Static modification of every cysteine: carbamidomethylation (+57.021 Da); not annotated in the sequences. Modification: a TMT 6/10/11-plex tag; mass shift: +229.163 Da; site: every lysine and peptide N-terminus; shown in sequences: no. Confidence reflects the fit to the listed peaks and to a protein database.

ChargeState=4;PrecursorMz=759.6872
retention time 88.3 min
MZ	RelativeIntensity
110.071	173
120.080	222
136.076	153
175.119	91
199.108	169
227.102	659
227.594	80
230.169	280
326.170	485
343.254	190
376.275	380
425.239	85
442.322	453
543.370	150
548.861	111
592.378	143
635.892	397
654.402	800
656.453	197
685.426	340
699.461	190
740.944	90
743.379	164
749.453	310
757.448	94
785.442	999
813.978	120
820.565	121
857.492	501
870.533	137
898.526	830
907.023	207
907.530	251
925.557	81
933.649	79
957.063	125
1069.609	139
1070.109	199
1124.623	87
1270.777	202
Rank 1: LVPDMIPEVVSEQVSSYLSKK
Assignment confidence: almost certain
Modified residues: only the fixed ones
Molecular formula: C129[13C]12H234N27[15N]3O40S
Monoisotopic mass: 3034.7233 Da
Precursor mass error: -1.2 ppm
Explained intensity: 86%
Backbone bonds with an ion: 17 of 20
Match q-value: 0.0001
From protein: Cytosolic non-specific dipeptidase (Cndp2, Q9D1A2)
What each peak is:
136.08: imm(Y)
199.11: int(PE-CO)
227.10: int(PE)
230.17: intact tag
326.17: int(PEV)
343.25: b1
376.28: y1
425.24: int(PEVV)
442.32: b2
548.86: y5(2+)
592.38: y6(2+)
635.89: y7(2+)
654.40: b4
685.43: y8(2+)
740.94: y9-NH3(2+)
749.45: y9(2+)
757.45: a5
785.44: b5
813.98: y10(2+)
820.57: y3
857.49: y11(2+)
870.53: a6
898.53: b6
907.02: y12(2+)
907.53: y12(2+) M+1
933.65: y4
1069.61: y15(2+)
1070.11: y15(2+) M+1
1124.62: b8
1270.78: y7

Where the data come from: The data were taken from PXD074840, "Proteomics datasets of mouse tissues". The sample material stems from Mus musculus. Recorded for this sample: strain: C57BL/6N; sex: male and female mixed in TMT set. Proteins were proteolysed with trypsin. MS/MS on Orbitrap Exploris 240, fragmentation by HCD.